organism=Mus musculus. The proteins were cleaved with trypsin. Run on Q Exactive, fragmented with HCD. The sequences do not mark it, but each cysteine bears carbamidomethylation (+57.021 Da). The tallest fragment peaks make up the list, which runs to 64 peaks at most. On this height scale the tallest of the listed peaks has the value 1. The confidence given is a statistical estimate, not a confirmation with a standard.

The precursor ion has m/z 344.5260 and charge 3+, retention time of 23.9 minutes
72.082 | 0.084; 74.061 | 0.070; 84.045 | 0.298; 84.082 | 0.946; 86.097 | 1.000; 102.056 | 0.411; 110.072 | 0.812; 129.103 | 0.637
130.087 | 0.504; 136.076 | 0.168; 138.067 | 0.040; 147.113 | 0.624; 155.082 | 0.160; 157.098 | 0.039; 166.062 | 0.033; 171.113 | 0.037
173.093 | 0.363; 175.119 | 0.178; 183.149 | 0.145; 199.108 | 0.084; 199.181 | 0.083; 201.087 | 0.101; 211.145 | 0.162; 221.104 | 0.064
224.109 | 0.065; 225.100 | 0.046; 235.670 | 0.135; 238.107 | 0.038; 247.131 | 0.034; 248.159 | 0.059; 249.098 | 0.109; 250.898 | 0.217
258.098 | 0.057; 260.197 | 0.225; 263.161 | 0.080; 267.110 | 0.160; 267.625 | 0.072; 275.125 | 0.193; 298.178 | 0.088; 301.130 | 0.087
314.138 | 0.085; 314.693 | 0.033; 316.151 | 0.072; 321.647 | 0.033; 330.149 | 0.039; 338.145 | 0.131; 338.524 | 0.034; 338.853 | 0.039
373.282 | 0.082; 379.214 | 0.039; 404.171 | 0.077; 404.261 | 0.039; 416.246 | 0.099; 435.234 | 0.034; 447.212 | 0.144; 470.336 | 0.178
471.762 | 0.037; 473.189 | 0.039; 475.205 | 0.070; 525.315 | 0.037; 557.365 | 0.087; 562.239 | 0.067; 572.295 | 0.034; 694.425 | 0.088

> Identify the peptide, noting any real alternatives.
{"AEHHSPLLK": 0.99}

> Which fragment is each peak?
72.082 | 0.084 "unknown"; 74.061 | 0.070 "y1^2"; 84.045 | 0.298 "E-H2O immonium"; 84.082 | 0.946 "K-NH3 immonium"; 86.097 | 1.000 "L/I immonium"; 102.056 | 0.411 "E immonium"; 110.072 | 0.812 "H immonium"; 129.103 | 0.637 "y1-H2O"
130.087 | 0.504 "y1-NH3"; 136.076 | 0.168 "unknown"; 138.067 | 0.040 "unknown"; 147.113 | 0.624 "y1"; 155.082 | 0.160 "unknown"; 157.098 | 0.039 "unknown"; 166.062 | 0.033 "unknown"; 171.113 | 0.037 "unknown"
173.093 | 0.363 "a2"; 175.119 | 0.178 "unknown"; 183.149 | 0.145 "int. PL-CO"; 199.108 | 0.084 "unknown"; 199.181 | 0.083 "unknown"; 201.087 | 0.101 "b2"; 211.145 | 0.162 "int. PL"; 221.104 | 0.064 "unknown"
224.109 | 0.065 "unknown"; 225.100 | 0.046 "int. HS"; 235.670 | 0.135 "y4^2"; 238.107 | 0.038 "b4^2"; 247.131 | 0.034 "int. HH-CO"; 248.159 | 0.059 "unknown"; 249.098 | 0.109 "int. EH-H2O"; 250.898 | 0.217 "unknown"
258.098 | 0.057 "unknown"; 260.197 | 0.225 "y2"; 263.161 | 0.080 "unknown"; 267.110 | 0.160 "int. EH"; 267.625 | 0.072 "unknown"; 275.125 | 0.193 "int. HH"; 298.178 | 0.088 "int. SPL"; 301.130 | 0.087 "unknown"
314.138 | 0.085 "unknown"; 314.693 | 0.033 "unknown"; 316.151 | 0.072 "unknown"; 321.647 | 0.033 "unknown"; 330.149 | 0.039 "b6^2"; 338.145 | 0.131 "b3"; 338.524 | 0.034 "parent-H2O^3"; 338.853 | 0.039 "parent-NH3^3"
373.282 | 0.082 "y3"; 379.214 | 0.039 "unknown"; 404.171 | 0.077 "int. EHH"; 404.261 | 0.039 "unknown"; 416.246 | 0.099 "y7^2"; 435.234 | 0.034 "int. HSPL"; 447.212 | 0.144 "a4"; 470.336 | 0.178 "y4"
471.762 | 0.037 "y8-H2O^2"; 473.189 | 0.039 "unknown"; 475.205 | 0.070 "b4"; 525.315 | 0.037 "unknown"; 557.365 | 0.087 "y5"; 562.239 | 0.067 "b5"; 572.295 | 0.034 "unknown"; 694.425 | 0.088 "y6"

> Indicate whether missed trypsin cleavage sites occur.
No site was missed.

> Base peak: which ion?
The peak at m/z 86.097 belongs to L/I immonium, i.e. the immonium ion of leucine or isoleucine.